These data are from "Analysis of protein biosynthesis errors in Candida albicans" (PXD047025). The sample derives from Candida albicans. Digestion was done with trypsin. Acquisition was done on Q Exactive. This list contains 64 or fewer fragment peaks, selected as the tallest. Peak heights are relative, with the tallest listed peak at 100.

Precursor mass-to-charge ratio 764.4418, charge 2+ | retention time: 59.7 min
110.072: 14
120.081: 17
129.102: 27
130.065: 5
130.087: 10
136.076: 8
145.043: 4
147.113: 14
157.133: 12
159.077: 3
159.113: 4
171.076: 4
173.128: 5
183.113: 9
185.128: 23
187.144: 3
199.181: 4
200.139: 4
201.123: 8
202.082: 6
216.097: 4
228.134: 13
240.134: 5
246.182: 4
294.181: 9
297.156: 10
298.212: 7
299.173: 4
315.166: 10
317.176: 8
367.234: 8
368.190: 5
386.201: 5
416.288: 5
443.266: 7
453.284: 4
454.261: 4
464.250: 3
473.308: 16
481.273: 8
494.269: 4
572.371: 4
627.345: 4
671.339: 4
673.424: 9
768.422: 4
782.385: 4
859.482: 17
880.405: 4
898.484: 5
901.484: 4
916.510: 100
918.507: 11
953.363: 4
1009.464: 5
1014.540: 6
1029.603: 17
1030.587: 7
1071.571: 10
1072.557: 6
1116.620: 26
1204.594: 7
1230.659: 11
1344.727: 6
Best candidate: LALNSIGGETVGGLVK (0.99)
PTMs: none
Elemental formula: C67H118N18O22
Monoisotopic mass: 1526.8668 Da
Precursor error: +1.5 ppm
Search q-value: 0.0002
Protein match: enoyl-[acyl-carrier-protein] reductase (MRF1, Q59TU5)
Protein's organism: Candida albicans
Observed mass: 1526.869 Da
Order not shown by the fragments: L1-A2, G8-E9, G13-L14
Identified fragments: {"916.510": "y10+", "129.102": "y1-H2O+", "1116.620": "y12+", "185.128": "b2+", "859.482": "y9+", "1029.603": "y11+", "473.308": "y5+", "147.113": "y1+", "228.134": "int. LN", "157.133": "a2+", "1230.659": "y13+", "297.156": "int. LNS-H2O", "130.087": "y1-NH3+", "315.166": "int. LNS", "183.113": "int. SI-H2O", "673.424": "y7+", "201.123": "int. SI", "481.273": "b5-H2O+", "298.212": "b3+", "202.082": "int. NS", "173.128": "int. SI-CO", "386.201": "int. ALNS", "416.288": "y4+", "572.371": "y6+", "299.173": "int. ALN", "200.139": "int. LN-CO", "246.182": "y2+"}